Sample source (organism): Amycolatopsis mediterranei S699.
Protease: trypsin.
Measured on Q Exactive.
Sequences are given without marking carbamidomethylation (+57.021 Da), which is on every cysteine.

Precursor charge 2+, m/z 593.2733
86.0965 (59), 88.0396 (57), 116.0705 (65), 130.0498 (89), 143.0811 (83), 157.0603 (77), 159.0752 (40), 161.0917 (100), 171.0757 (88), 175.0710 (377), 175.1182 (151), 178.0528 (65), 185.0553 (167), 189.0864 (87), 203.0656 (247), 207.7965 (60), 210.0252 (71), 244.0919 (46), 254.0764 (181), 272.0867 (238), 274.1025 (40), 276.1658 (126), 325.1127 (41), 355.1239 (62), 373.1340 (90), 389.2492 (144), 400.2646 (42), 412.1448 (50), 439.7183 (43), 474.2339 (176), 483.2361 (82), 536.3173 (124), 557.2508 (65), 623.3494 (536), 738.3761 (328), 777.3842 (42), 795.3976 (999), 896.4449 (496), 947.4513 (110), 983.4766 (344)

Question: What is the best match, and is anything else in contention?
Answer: DSSTGDSFLTR
Reliability: almost certain

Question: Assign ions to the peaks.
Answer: 795.40 [y7], 623.35 [y5], 896.44 [y8], 175.07 [a2], 983.48 [y9], 738.38 [y6], 203.07 [b2], 272.09 [b3-H2O], 185.06 [b2-H2O], 175.12 [y1], 389.25 [y3], 276.17 [y2], 536.32 [y4], 161.09 [ST-CO internal], 373.13 [b4-H2O], 171.08 [ST-H2O internal], 189.09 [ST internal], 483.24 [y9-H2O 2+], 86.10 [immonium L/I], 88.04 [a1], 439.72 [y8-H2O 2+], 777.38 [y7-H2O], 274.10 [TGD internal], 159.08 [TG internal]

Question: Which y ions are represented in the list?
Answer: y1, y2, y3, y4, y5, y6, y7, y8 and y9.

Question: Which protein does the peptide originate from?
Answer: Large ribosomal subunit protein bL31B (rpmE2, A0A9R0UA83), residues 16 to 26.